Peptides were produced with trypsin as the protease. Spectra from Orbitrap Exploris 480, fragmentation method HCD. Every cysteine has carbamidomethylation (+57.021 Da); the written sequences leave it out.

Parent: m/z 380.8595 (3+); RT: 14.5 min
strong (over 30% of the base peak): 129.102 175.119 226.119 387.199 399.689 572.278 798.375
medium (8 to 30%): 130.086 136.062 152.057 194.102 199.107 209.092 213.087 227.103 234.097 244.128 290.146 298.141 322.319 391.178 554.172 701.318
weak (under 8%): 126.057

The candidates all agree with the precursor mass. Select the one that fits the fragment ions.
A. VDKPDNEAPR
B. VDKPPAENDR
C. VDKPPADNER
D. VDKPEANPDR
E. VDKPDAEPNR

D, namely VDKPEANPDR. The counts of b and y ions that match are 4 for A, 5 for B, 4 for C, 8 for D and 4 for E.

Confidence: secure
Interpreted peaks: {"y1": 175.119, "y2": 290.146, "y3": 387.199, "y3²⁺": 194.102, "y5": 572.278, "y6": 701.318, "y7": 798.375, "y7²⁺": 399.689, "y7-NH3²⁺": 391.178, "internal PE-CO": 199.107, "internal PE-H2O": 209.092, "internal PD": 213.087, "internal PE": 227.103, "internal DK": 244.128, "internal PEA": 298.141}